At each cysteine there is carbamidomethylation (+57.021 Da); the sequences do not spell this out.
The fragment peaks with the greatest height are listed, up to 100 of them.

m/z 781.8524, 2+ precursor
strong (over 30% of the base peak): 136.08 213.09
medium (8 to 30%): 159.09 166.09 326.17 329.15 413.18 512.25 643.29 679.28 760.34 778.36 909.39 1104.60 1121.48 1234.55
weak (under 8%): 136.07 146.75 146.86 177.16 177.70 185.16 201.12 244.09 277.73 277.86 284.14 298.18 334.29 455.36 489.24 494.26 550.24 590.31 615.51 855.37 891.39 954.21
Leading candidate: EHPWEVMPDLYF (very high, 99%)
Formula: C75H99N15O20S
Calculated mass: 1561.6912 Da
Backbone bonds with an ion: 7 of 11
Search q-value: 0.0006
Protein match: Small ribosomal subunit protein uS2 (Rpsa, P14206)
Protein's organism: Mus musculus
Precursor neutral mass: 1561.690 Da
Peptide ends: one end was not made by the enzyme
Stretches of unproven order: E1-W4, P8-D9
Annotated peaks: 136.08 imm. Y, 159.09 imm. W, 166.09 y1, 213.09 int PD, 284.14 int PW, 326.17 int PDL, 329.15 y2, 413.18 int PWE, 512.25 int PWEV, 550.24 b4, 643.29 int PWEVM, 679.28 b5, 760.34 b6-H2O, 778.36 b6, 891.39 b7-H2O, 909.39 b7, 1121.48 b9, 1234.55 b10

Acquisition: Taxon: Mus musculus. Protease: trypsin. Fragmentation was carried out by HCD, with Q Exactive as the instrument.